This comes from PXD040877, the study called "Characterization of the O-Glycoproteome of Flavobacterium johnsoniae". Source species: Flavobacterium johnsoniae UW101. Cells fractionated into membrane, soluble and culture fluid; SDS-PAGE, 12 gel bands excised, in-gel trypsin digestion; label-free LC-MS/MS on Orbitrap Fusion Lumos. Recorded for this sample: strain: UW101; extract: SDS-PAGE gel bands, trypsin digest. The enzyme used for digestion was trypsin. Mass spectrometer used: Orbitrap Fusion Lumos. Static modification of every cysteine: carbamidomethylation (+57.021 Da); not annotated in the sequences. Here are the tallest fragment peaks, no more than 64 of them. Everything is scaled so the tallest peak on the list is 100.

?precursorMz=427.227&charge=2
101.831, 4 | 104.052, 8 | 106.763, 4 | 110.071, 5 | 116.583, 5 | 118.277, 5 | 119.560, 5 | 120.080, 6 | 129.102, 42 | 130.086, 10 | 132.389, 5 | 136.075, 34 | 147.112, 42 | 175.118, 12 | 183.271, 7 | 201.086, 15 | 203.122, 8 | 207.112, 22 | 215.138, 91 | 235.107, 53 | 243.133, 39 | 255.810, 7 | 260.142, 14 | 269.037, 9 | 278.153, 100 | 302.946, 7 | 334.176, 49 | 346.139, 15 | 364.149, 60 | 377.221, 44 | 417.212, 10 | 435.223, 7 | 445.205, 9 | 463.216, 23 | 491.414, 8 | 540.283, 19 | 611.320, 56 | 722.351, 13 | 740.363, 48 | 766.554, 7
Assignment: IEAYVMK
Est. probability: 99%
Chemical formula: C39H64N8O11S; Monoisotopic mass: 852.4415 Da; Intensity explained: 86%; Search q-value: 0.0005; Protein: RagB/SusD domain protein (Fjoh_2893, A5FFU9); Residues: 359-365
Assignments:
y2: 278.153
a2: 215.138
EAY internal: 364.149
y5: 611.320
AY internal: 235.107
AYV internal: 334.176
y6: 740.363
y3: 377.221
y1-18: 129.102
y1: 147.112
b2: 243.133
immonium Y: 136.075
EAYV internal: 463.216
AY-28 internal: 207.112
y4: 540.283
EAY-18 internal: 346.139
EA internal: 201.086
y2-18: 260.142
y6-18: 722.351
y1-17: 130.086
immonium M: 104.052